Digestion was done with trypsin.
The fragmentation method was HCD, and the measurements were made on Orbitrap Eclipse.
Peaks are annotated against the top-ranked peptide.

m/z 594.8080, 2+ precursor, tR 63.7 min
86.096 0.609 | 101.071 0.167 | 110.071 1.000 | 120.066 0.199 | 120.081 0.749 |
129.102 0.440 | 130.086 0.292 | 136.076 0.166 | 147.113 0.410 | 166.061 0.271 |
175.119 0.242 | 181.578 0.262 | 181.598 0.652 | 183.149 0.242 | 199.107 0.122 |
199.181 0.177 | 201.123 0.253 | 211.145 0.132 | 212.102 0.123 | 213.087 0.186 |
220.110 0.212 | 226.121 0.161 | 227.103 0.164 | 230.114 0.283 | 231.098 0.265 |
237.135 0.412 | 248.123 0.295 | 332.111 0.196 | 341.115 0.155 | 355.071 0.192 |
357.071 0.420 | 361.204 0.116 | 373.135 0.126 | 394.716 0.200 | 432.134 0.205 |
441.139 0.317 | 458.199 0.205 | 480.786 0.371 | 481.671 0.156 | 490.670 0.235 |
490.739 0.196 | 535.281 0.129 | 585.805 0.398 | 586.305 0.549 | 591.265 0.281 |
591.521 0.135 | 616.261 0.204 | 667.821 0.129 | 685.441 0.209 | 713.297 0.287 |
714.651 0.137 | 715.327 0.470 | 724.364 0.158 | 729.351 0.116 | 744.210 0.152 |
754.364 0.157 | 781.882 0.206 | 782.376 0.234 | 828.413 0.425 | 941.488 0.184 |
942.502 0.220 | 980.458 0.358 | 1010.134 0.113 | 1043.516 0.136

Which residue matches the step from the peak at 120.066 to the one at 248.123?
The step is 128.057; glutamine (Q) has residue mass 128.059 and matches it.

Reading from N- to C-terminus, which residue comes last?
T, threonine.

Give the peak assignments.
| m/z | ion |
|---|---|
| 86.096 | L/I immonium |
| 586.305 | parent-17^2+ |
| 715.327 | b6 |
| 828.413 | b7 |
| 585.805 | parent-18^2+ |
| 248.123 | y2 |
| 230.114 | y2-18 |
| 231.098 | y2-17 |
| 616.261 | b5 |
| 120.066 | y1 |
| 941.488 | b8 |
| 101.071 | Q immonium |
| 227.103 | b2-17 |
| 226.121 | b2-18 |
| 535.281 | b9^2+ |
| 373.135 | int. DQE |
| 361.204 | y3 |

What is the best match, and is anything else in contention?
  DKDQEVLLQT, probability 99%

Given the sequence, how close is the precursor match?
Theoretical m/z = 594.8090, thus error = -1.6 ppm.

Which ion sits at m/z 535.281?
The peak at m/z 535.281 comes from b9^2+, that is, the first 9 residues (DKDQEVLLQ), charge 2+.